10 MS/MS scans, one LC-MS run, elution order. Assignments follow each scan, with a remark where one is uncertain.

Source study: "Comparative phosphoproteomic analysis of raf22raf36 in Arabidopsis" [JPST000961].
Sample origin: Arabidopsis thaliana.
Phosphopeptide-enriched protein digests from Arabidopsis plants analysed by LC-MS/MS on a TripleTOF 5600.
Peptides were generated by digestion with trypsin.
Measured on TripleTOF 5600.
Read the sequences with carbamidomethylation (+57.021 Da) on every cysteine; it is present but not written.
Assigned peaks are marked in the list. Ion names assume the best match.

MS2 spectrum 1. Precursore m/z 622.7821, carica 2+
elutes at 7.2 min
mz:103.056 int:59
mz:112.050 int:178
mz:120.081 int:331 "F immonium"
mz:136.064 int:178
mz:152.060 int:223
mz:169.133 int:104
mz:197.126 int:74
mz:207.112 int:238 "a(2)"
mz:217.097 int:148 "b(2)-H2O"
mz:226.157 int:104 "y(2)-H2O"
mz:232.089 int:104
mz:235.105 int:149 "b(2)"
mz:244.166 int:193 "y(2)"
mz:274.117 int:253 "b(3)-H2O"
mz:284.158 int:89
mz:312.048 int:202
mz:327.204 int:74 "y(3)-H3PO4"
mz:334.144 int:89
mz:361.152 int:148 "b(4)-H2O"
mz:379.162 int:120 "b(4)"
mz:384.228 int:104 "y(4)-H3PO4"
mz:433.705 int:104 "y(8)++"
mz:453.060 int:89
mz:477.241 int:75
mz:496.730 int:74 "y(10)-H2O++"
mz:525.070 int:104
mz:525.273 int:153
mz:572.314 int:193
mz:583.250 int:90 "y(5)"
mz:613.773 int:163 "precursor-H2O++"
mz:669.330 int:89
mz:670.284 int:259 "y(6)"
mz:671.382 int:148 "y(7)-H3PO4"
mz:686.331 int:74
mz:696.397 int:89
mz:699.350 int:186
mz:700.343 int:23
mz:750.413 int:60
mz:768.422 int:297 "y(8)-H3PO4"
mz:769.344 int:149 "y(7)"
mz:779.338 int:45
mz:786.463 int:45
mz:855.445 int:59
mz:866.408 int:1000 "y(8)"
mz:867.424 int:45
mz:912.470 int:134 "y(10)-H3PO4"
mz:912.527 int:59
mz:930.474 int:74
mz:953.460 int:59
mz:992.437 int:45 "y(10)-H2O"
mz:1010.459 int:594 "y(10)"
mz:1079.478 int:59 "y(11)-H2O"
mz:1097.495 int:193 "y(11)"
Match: FSGSPVSTGT[+79.9663]PK
Certainty: firm, 98%
Also possible: none found

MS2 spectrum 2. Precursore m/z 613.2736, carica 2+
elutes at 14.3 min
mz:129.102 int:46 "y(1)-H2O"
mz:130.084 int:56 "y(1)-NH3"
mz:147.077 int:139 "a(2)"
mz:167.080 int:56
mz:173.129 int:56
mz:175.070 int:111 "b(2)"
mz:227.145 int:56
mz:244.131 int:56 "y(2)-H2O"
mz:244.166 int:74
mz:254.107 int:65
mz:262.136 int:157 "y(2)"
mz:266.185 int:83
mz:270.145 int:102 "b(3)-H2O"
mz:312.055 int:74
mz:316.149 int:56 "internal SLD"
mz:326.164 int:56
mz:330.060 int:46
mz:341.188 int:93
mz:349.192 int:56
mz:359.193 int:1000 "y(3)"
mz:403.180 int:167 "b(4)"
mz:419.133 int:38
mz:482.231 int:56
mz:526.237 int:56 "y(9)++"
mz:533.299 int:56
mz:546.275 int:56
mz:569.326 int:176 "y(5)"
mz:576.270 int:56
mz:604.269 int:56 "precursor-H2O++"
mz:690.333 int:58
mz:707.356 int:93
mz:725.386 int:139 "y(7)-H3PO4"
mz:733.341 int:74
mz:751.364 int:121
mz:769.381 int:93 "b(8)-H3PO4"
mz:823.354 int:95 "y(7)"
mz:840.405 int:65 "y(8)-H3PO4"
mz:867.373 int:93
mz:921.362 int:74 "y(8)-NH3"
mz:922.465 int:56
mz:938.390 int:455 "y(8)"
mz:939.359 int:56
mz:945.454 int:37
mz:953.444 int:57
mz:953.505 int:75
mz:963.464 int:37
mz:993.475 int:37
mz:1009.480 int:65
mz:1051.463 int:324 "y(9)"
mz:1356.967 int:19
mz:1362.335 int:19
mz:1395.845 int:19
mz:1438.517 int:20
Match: SSLDSS[+79.9663]PIPDK
Certainty: good, 85%
Also possible: SSLDS[+79.9663]SPIPDK - speculative, 15%

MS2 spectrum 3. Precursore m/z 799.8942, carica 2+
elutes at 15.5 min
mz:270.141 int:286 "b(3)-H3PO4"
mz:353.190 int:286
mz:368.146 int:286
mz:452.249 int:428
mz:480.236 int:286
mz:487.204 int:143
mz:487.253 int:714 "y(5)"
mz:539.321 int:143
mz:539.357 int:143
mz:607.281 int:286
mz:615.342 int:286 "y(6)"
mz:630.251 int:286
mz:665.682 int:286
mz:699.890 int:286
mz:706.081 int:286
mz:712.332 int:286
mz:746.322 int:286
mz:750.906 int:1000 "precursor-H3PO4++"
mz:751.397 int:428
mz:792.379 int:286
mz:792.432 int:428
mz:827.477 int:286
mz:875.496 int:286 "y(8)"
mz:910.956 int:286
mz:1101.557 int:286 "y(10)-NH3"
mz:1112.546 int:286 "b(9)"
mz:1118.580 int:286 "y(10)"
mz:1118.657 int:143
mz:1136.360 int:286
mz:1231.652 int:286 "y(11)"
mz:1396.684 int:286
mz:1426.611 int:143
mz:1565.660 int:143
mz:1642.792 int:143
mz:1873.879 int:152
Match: S[+79.9663]LSINEFLKPADGK
Certainty: fair, 65%
Also possible: SLS[+79.9663]INEFLKPADGK - speculative, 25%

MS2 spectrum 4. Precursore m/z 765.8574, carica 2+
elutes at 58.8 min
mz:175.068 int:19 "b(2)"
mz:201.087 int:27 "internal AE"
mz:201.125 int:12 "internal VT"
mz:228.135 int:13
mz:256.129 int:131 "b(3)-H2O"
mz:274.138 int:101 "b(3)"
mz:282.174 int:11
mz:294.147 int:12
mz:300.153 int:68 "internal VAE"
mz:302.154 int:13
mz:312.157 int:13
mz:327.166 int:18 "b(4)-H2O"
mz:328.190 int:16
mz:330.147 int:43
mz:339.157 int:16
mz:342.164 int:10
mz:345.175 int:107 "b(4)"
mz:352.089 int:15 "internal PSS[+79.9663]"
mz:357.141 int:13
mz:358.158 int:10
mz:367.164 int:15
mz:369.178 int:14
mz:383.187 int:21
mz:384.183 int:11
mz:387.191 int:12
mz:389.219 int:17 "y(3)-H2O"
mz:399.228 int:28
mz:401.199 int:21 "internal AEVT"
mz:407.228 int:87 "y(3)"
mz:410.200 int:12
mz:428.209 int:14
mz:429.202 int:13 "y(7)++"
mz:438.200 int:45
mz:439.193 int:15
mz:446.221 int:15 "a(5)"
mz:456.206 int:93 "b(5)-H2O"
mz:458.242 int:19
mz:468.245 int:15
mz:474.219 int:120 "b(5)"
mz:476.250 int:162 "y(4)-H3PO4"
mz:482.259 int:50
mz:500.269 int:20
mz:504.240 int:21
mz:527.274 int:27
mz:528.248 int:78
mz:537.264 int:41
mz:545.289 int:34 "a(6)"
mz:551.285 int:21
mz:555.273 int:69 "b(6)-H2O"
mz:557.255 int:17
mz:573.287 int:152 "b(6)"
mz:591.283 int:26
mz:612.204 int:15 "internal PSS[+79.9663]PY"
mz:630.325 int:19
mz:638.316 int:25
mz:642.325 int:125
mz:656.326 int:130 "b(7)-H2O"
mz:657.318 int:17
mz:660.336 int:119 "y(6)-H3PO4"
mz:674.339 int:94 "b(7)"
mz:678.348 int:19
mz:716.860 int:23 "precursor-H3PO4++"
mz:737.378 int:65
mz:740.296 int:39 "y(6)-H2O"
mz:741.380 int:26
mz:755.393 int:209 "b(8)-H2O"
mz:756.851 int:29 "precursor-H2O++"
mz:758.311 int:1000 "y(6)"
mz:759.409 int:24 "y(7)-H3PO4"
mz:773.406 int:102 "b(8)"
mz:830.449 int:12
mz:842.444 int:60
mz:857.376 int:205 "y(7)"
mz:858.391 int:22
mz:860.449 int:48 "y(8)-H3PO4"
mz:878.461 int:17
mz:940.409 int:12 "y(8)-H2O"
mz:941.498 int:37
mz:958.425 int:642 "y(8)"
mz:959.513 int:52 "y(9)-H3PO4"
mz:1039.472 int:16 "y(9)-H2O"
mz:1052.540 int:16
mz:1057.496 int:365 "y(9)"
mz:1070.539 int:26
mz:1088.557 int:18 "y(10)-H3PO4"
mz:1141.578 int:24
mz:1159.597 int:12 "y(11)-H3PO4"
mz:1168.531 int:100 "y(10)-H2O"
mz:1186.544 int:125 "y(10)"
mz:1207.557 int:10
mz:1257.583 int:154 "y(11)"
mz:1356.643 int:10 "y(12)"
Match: SSVAEVTVPSS[+79.9663]PYK
Certainty: good, 95%
Also possible: none found

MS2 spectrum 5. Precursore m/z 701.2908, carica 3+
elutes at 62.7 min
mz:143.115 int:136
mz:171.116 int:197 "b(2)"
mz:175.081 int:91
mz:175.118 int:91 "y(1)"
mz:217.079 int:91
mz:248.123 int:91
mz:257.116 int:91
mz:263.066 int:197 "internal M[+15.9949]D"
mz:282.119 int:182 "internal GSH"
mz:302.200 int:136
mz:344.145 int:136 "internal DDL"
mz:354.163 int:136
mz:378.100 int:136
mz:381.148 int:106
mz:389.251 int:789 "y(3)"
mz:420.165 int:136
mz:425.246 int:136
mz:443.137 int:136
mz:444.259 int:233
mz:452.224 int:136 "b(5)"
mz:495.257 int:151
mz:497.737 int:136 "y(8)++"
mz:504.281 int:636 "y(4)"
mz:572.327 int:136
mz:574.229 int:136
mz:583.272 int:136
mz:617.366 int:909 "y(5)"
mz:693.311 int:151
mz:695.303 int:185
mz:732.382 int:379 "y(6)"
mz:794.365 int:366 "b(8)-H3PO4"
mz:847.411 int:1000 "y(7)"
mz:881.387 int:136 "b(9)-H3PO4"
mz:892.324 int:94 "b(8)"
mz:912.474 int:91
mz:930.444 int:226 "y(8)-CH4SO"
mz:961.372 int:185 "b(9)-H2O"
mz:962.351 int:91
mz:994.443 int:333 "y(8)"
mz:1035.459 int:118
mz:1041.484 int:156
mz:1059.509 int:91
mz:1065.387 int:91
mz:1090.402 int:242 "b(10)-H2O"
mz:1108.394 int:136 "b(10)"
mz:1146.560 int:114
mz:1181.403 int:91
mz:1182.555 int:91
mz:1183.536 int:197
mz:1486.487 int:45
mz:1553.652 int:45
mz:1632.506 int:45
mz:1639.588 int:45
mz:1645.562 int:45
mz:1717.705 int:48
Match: AVGSHCS[+79.9663]LSEM[+15.9949]DDLDLTR
Certainty: fair, 80%
Also possible: AVGS[+79.9663]HCSLSEM[+15.9949]DDLDLTR - speculative, 15%

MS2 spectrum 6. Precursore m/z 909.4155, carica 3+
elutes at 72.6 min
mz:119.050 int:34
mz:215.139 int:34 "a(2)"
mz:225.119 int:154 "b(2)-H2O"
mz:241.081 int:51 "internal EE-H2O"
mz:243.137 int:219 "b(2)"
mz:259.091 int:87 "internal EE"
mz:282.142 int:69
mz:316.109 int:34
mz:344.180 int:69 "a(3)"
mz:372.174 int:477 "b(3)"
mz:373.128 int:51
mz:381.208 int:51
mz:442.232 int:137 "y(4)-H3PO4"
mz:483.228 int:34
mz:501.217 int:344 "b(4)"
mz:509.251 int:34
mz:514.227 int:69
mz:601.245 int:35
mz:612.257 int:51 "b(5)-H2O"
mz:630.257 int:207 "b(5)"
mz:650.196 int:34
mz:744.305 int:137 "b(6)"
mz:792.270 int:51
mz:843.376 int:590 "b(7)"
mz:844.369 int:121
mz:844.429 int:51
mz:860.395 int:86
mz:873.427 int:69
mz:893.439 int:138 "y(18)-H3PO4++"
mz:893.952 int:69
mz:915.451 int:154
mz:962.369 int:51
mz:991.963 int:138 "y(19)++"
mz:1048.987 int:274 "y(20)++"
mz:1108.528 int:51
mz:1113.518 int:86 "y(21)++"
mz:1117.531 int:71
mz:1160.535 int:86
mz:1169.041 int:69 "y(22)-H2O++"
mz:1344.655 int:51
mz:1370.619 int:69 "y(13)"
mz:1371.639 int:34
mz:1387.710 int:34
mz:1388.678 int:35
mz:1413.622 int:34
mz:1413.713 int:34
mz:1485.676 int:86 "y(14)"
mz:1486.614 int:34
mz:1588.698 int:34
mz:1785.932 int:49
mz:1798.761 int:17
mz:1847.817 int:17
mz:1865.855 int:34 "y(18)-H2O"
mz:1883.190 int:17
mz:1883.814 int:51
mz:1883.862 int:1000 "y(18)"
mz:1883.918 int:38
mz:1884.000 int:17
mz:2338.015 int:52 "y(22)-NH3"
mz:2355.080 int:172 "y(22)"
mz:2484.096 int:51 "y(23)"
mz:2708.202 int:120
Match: [+42.0106]-SIEEENVPTTVDSGAADTTVKS[+79.9663]PEK
Certainty: good, 85%
Also possible: none found

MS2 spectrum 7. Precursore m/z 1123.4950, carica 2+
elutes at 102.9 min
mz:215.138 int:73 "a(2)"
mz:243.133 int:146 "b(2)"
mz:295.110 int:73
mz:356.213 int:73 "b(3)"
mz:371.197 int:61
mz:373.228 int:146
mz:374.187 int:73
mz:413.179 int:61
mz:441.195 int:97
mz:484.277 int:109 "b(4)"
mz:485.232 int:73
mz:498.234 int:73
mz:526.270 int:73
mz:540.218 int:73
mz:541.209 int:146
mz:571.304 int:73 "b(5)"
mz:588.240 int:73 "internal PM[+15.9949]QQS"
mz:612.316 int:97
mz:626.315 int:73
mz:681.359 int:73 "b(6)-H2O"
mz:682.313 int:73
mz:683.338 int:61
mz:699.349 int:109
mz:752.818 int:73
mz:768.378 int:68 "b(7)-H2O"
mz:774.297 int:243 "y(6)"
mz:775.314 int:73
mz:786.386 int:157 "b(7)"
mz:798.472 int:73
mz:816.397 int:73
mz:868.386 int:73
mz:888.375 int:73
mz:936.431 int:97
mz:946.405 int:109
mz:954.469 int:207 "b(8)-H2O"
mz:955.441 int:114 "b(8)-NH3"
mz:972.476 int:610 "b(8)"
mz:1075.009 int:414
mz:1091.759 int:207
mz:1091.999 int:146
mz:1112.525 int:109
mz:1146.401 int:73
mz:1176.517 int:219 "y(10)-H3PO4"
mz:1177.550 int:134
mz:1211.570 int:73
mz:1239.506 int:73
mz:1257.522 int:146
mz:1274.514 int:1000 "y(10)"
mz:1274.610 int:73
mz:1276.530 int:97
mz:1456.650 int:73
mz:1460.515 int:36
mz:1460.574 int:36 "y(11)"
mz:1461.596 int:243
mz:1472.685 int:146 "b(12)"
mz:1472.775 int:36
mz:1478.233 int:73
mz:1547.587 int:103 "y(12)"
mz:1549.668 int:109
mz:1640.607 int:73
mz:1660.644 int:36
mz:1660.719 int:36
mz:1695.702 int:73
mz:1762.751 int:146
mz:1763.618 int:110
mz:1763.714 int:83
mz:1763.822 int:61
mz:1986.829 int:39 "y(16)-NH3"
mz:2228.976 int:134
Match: IELQSQSWPM[+15.9949]QQSFS[+79.9663]PEK
Certainty: good, 85%
Also possible: IELQSQSWPM[+15.9949]QQS[+79.9663]FSPEK - speculative, 5%

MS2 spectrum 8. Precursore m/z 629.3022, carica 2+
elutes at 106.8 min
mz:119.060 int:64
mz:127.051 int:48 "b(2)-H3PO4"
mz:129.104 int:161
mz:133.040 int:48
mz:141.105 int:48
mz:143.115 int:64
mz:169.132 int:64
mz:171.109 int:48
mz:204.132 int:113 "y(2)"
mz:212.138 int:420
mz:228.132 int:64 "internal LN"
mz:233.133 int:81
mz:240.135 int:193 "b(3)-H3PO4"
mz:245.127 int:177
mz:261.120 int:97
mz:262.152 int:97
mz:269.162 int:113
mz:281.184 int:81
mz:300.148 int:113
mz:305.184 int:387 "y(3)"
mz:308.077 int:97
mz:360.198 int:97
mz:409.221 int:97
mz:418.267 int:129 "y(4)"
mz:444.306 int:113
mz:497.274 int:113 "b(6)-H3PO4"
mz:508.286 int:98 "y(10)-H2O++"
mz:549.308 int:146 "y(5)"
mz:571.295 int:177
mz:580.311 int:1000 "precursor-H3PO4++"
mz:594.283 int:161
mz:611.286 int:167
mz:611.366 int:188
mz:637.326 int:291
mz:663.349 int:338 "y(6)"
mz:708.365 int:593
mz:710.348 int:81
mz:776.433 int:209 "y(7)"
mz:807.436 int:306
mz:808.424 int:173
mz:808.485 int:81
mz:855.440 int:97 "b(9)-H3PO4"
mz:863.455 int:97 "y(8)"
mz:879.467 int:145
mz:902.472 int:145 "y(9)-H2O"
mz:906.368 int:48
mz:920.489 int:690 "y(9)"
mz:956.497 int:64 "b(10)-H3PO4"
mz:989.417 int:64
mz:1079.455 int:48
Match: GS[+79.9663]LGSLNMITGK
Certainty: good, 90%
Also possible: none found

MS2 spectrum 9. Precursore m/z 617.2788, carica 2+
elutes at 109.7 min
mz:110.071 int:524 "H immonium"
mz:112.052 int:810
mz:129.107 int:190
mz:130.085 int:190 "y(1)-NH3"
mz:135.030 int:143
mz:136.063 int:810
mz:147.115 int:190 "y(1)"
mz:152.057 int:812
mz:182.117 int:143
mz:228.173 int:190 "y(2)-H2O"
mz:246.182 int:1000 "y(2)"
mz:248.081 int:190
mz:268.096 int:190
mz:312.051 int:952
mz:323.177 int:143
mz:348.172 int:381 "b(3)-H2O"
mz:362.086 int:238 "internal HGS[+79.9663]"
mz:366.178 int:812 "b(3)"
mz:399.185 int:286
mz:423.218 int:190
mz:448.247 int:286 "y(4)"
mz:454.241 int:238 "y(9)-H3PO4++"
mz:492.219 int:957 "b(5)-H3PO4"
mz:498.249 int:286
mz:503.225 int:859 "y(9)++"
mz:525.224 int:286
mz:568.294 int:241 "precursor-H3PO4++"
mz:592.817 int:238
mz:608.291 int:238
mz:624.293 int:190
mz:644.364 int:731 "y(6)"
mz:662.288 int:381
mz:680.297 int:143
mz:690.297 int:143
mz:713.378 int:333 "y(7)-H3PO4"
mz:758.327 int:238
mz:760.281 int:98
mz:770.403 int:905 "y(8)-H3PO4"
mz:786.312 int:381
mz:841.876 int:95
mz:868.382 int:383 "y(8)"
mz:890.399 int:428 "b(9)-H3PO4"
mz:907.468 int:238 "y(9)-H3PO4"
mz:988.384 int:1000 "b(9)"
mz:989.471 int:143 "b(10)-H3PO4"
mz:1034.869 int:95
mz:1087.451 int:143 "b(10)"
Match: DLHGS[+79.9663]PVSDVK
Certainty: firm, 99%
Also possible: none found

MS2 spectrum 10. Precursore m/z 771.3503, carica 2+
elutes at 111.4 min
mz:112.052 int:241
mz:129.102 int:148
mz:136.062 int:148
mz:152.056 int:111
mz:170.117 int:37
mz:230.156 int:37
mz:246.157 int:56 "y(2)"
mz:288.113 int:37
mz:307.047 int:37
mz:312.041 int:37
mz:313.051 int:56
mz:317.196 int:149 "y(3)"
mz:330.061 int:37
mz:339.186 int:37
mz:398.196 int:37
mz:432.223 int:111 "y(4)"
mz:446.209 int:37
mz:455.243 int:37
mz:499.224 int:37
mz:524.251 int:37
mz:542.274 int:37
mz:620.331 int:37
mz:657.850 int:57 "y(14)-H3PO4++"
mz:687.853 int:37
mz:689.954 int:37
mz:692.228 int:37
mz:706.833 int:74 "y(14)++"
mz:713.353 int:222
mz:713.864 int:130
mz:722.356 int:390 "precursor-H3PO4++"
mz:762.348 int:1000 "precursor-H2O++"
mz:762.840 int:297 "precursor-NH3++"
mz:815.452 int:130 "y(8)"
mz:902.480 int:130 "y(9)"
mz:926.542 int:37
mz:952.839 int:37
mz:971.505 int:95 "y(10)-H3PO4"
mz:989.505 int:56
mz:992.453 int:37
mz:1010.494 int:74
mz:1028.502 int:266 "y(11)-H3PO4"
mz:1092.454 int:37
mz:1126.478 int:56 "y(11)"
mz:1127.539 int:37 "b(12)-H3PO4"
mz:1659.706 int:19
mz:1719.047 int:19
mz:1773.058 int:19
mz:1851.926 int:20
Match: EGTKGS[+79.9663]SGNLVDAAR
Certainty: fair, 70%
Also possible: EGT[+79.9663]KGSSGNLVDAAR - speculative, 25%